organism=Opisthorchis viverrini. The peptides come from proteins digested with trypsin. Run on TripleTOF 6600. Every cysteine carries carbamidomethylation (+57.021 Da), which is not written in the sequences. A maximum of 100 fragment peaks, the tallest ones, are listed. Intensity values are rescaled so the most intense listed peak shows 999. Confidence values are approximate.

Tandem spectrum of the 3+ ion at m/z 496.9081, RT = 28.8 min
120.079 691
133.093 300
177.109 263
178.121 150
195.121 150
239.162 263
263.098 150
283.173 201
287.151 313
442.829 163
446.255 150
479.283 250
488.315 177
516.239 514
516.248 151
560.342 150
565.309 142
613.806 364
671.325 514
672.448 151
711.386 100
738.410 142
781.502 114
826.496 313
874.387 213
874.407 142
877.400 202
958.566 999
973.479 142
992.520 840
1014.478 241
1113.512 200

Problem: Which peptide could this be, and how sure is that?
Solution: FDIVHFDVPEDR
P(correct): 0.99

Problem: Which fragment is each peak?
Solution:
120.079 → immonium F
263.098 → b2+
516.239 → y4+
613.806 → y10++
671.325 → y11++
874.407 → b7+
877.400 → y7+
973.479 → b8+
1014.478 → y8+
1113.512 → y9+

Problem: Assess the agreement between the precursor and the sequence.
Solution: Expected m/z 496.9088; deviation -1.4 ppm.

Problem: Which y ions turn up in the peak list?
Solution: y4, y7, y8, y9, y10 and y11.

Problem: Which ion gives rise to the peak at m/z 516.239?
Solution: Peak at m/z 516.239, assigned y4+: the last 4 residues (PEDR), charge 1+.

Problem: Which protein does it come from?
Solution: Uncharacterized protein (T265_13845, A0A074ZN03), residues 37 to 48.